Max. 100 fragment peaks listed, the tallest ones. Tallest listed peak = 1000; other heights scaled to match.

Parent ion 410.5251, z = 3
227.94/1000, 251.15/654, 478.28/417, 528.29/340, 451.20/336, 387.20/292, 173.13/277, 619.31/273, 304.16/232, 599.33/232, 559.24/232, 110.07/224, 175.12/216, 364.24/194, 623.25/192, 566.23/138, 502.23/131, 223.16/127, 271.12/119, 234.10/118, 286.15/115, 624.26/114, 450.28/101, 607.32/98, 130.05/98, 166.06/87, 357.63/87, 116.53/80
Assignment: LHLGGEGDM(ox)ER
Reliability: high, 99%
Could also be: none
Modifications: oxidation on M9 | Chemical formula: C49H80N16O19S | Error: +2.3 ppm | Bond coverage: 8 of 10
Peak labels:
  110.07 H immonium
  175.12 y1
  223.16 a2
  251.15 b2
  286.15 y2-H2O
  304.16 y2
  364.24 b3
  387.20 y3-CH4SO
  450.28 a5
  451.20 y3
  478.28 b5
  502.23 y4-CH4SO
  566.23 y4
  607.32 b6
  623.25 y5

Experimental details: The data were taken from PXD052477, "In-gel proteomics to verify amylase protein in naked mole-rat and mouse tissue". The study covers Mus musculus and Heterocephalus glaber. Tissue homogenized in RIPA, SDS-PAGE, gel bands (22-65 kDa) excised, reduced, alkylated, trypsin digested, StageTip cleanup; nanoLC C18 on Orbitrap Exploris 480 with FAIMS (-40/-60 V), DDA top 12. Sample conditions: extract: in-gel tryptic digest. Digestion of the proteins employed trypsin. Instrument used: Orbitrap Exploris 480. Fragmentation used: HCD.